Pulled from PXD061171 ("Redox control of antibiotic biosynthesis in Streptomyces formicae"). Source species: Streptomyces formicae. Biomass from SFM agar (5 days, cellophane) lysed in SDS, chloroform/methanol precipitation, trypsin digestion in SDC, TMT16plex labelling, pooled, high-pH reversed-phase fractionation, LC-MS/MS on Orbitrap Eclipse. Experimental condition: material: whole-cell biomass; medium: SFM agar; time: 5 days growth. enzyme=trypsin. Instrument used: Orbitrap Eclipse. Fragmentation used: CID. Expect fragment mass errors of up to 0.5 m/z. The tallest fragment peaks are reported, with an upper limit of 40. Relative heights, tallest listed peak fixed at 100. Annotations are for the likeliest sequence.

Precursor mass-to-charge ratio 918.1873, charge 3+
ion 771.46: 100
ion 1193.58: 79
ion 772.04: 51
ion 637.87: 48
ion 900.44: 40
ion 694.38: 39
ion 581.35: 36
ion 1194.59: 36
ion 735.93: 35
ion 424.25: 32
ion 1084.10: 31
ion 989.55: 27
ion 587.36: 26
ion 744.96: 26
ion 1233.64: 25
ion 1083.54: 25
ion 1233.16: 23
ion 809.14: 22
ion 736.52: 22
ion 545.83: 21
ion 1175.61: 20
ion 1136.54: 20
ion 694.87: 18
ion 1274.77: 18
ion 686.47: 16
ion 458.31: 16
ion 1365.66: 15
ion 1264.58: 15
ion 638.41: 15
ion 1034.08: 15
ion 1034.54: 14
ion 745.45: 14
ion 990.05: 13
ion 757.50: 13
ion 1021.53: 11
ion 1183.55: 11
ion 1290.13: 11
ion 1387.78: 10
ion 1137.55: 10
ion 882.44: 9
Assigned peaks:
| m/z | ion |
|---|---|
| 458.31 | y4 |
| 587.36 | y5 |
| 686.47 | y6 |
| 757.50 | y7 |
| 1021.53 | y9 |
| 1136.54 | y10 |
| 1193.58 | y11 |
| 1264.58 | y12 |
| 1365.66 | y13 |
| 545.83 | b7^2 |
| 581.35 | b8^2 |
| 1274.77 | b9 |
| 637.87 | b9^2 |
| 1387.78 | b10 |
| 744.96 | b11^2 |
| 809.14 | b13^2 |
| 1034.08 | b17^2 |
| 1084.10 | b18^2 |
| 1183.55 | b20^2 |
| 1233.64 | b21^2 |
| 1290.13 | b22^2 |
| 1175.61 | y11-18 |
| 735.93 | b11-18^2 |
| 771.46 | b12-18^2 |
| 989.55 | b16-18^2 |
| 1137.55 | y10 M+1 |
| 1194.59 | y11 M+1 |
Rank 1: (+304.21)-IPVEYLAALLTAGDTYAVEAVLR
ID confidence: probable
Competing matches: none
Formula: C121[13C]7H207N27[15N]2O37
Calculated monoisotopic mass: 2751.5383 Da
Intensity explained: 69%
Bonds covered: 15 of 22
Taxon: Streptomyces formicae
Neutral mass: 2751.540 Da
Residues whose order the peaks leave open: I1-A7, T15-Y16